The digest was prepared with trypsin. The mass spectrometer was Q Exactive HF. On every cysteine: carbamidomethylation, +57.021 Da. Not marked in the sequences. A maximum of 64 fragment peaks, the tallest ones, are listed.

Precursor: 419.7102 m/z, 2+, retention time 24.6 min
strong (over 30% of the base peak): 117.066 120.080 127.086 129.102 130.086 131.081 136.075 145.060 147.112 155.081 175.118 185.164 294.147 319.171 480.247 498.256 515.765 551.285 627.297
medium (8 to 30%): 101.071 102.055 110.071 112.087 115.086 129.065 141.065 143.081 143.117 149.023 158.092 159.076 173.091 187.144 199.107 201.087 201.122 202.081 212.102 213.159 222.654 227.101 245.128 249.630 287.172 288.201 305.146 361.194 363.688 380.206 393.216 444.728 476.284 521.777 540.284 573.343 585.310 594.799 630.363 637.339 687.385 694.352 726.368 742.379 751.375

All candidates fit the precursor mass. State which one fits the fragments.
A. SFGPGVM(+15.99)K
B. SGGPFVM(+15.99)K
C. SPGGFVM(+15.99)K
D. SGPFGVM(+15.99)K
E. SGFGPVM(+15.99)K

Choose B, SGGPFVM(+15.99)K. Ion types: b and y; matched: 4 for A, 10 for B, 5 for C, 6 for D and 6 for E.

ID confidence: 99%
Fragment matches: y1 147.112; y2 294.147; y3 393.216; y4 540.284; y5 637.339; y5²⁺ 319.171; y6 694.352; y7 751.375; b2 145.060; b3 202.081; y1-H2O 129.102; y1-NH3 130.086; y4-CH4SO 476.284; y5-CH4SO²⁺ 287.172; y6-CH4SO 630.363; a2 117.066; internal GGP 212.102; imm(F) 120.080